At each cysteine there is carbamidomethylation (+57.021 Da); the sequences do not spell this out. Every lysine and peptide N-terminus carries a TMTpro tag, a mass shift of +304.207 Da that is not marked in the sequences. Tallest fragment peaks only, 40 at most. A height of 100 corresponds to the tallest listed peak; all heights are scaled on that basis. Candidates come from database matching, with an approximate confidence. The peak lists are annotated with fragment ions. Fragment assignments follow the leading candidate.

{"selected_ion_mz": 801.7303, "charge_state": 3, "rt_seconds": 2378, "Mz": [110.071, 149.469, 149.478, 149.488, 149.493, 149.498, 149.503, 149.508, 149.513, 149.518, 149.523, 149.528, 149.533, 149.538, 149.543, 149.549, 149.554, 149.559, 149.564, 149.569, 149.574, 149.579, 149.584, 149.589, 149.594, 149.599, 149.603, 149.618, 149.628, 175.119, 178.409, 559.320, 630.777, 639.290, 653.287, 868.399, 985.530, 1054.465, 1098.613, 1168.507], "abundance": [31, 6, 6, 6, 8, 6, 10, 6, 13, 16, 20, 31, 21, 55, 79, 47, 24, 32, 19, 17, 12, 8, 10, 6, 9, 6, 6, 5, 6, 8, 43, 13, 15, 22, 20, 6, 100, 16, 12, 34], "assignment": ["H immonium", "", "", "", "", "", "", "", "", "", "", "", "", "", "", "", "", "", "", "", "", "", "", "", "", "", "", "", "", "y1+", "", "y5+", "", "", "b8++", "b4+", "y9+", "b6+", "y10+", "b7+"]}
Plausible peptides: {"SEEW[Dioxidation]ADNHLPLTDAELAR": "35%"}

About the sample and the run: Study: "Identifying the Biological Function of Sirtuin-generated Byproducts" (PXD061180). Source organism: Homo sapiens. HCT116 NP-40 lysates treated 30 min with 1 mM metabolite or water, heated 48-58 °C, soluble fraction pooled, SP3 trypsin/LysC digestion, TMTpro labelling, basic RP fractionation (12 fractions), nanoLC-MS/MS on Orbitrap Fusion Lumos, HCD MS2. Conditions of this sample: strain: HCT116; material: cell lysate; extract: soluble fraction after 48-58 °C heat gradient; multiplexed treatments: water control, O-acetyl-ADP-ribose, ADP-ribose, nicotinamide, NAD, AMP (1 mM each). The digestion used trypsin. Data were collected with HCD fragmentation on Orbitrap Fusion Lumos.